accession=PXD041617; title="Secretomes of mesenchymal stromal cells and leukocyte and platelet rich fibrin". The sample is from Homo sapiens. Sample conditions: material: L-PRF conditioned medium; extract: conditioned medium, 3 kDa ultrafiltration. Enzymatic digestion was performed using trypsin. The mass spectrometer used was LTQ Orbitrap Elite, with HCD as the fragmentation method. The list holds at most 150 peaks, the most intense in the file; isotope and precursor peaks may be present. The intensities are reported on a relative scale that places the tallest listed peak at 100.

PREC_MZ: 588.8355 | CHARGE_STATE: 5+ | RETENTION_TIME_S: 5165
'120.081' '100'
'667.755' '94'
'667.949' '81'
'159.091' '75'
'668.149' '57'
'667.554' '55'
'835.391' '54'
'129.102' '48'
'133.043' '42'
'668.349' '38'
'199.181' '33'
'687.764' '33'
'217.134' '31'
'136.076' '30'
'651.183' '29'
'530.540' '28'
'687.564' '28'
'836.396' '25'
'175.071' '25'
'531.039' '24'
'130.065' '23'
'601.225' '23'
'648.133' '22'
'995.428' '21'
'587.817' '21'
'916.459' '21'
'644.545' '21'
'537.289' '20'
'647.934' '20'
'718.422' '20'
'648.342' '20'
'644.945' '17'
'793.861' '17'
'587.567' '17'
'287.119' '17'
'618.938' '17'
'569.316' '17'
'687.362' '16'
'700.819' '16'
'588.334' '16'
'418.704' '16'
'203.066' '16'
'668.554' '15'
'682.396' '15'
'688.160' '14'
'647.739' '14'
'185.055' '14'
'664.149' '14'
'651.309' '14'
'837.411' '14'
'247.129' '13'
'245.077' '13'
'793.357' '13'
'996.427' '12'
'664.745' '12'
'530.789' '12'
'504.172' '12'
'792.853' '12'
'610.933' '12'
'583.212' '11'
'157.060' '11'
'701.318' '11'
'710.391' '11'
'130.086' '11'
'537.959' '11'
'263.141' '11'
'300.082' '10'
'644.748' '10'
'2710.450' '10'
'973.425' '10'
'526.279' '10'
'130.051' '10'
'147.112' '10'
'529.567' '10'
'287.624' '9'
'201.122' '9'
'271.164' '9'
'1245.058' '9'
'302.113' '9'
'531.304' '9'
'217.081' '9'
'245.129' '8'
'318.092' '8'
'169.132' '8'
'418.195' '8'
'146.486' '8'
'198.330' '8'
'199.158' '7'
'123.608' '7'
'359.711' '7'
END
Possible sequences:
#1 DSDWPFC[Carbamidomethyl]SDEDWNYKC[Carbamidomethyl]PSGC[Carbamidomethyl]RMK (prob. 0.99)
PTMs: carbamidomethylation on C7, carbamidomethylation on C16 and carbamidomethylation on C20
Elemental formula: C124H174N34O42S4
Mass error: +0.1 ppm
Matched intensity: 34%
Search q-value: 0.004
Organism: Homo sapiens
Measured neutral mass: 2939.141 Da
Order taken from the database: D1-S2, F6-D9, E10-D11, N13-K15, P17-S18, G19-M22
Matched peaks: 120.081 Imm-F, 129.102 y(1)-H2O, 130.086 y(1)-NH3, 133.043 Imm-C(cam), 136.076 Imm-Y, 147.112 y(1), 159.091 Imm-W, 175.071 a(2), 185.055 b(2)-H2O, 203.066 b(2), 300.082 b(3)-H2O, 318.092 b(3), 418.195 y(7) 2+, 504.172 b(4), 529.567 y(12) 3+, 583.212 b(5)-H2O, 601.225 b(5), 610.933 y(14) 3+, 651.309 y(5), 700.819 y(11) 2+, 701.318 y(11) 2+ iso1, 793.861 y(12) 2+, 835.391 y(7), 836.396 y(7) iso1, 995.428 y(8), 996.427 y(8) iso1